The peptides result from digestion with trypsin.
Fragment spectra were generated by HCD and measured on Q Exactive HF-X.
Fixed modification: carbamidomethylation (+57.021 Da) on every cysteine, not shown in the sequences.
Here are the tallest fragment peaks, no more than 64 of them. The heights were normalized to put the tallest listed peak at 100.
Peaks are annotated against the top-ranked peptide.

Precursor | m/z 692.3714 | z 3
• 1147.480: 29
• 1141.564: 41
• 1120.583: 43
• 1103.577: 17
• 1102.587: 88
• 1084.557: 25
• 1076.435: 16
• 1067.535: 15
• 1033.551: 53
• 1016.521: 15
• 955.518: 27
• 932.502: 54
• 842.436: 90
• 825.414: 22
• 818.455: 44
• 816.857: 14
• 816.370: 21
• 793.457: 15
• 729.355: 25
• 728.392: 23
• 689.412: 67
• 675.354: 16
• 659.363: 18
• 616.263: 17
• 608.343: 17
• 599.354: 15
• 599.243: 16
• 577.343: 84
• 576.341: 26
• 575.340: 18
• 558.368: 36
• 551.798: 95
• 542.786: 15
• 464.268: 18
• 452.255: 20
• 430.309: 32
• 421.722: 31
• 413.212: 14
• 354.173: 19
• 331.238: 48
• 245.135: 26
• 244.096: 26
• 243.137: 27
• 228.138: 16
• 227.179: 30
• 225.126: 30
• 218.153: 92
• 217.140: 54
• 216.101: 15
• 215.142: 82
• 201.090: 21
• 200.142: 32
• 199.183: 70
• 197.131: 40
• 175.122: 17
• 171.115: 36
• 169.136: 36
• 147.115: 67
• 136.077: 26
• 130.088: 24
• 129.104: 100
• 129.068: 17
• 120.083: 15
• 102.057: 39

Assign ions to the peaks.
102.057 imm. E | 129.104 y1-H2O | 130.088 y1-NH3 | 147.115 y1 | 169.136 b3-H2O^2 | 199.183 a2 | 200.142 y2-H2O | 216.101 internal TN | 218.153 y2 | 227.179 b2 | 228.138 internal NL | 244.096 internal EN | 331.238 y3 | 413.212 b7-NH3^2 | 421.722 b7^2 | 430.309 y4 | 558.368 y5 | 599.354 b5 | 689.412 y6 | 728.392 b6 | 818.455 y7 | 825.414 b7-NH3 | 842.436 b7 | 932.502 y8 | 955.518 b8 | 1016.521 y9-NH3 | 1033.551 y9 | 1120.583 y10

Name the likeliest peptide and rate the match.
#1 LLKEDENLSTNEMQVIAK, 99%